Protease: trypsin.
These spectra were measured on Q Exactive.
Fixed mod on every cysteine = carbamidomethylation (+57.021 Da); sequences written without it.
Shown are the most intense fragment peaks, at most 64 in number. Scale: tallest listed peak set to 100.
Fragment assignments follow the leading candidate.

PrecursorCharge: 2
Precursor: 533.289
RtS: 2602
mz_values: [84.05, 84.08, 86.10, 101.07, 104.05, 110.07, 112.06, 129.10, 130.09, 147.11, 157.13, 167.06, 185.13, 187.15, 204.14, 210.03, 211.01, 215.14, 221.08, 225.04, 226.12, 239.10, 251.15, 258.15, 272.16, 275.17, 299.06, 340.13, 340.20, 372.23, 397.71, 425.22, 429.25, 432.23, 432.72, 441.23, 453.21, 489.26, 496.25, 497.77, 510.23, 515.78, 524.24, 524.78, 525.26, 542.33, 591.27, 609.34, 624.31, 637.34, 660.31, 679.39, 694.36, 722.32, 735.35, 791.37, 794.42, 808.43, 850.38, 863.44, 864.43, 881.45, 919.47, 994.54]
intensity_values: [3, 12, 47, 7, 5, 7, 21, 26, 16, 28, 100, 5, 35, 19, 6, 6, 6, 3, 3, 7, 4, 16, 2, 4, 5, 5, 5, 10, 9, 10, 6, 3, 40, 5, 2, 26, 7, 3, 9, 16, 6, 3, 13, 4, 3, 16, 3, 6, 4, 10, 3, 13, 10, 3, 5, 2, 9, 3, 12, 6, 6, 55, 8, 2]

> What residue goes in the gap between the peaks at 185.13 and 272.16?
Gap: 87.03 | Match: serine (S) | Residue mass: 87.03

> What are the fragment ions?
{"y1 +K": 147.11, "y2 +Q": 275.17, "y3 +P": 372.23, "y4 +G": 429.25, "y5 +I": 542.33, "y6 +H": 679.39, "y6++": 340.20, "y7 +D": 794.42, "y7++": 397.71, "y8 +S": 881.45, "y8++": 441.23, "y9 +L": 994.54, "y9++": 497.77, "b2 +AL": 185.13, "b3 +S": 272.16, "b6 +DHI": 637.34, "b7 +G": 694.36, "b9 +PQ": 919.47, "y1-H2O": 129.10, "y1-NH3": 130.09, "y2-NH3": 258.15, "y8-H2O": 863.44, "y8-NH3": 864.43, "y8-H2O++": 432.23, "y8-NH3++": 432.72, "a2": 157.13, "a6": 609.34, "internal PQ": 226.12, "internal HI": 251.15, "internal SDH": 340.13, "internal LSDH": 453.21, "imm Q-NH3": 84.05, "imm K-NH3": 84.08, "imm L/I": 86.10, "imm Q": 101.07, "imm H": 110.07}

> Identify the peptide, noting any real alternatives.
- ALSDHIGPQK (confidence 99%)

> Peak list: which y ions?
y1, y2, y3, y4, y5, y6, y7, y8 and y9.

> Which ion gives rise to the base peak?
m/z 157.13 is labelled a2, which refers to the first 2 residues (AL), charge 1+, minus CO.

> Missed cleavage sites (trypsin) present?
Count: 0.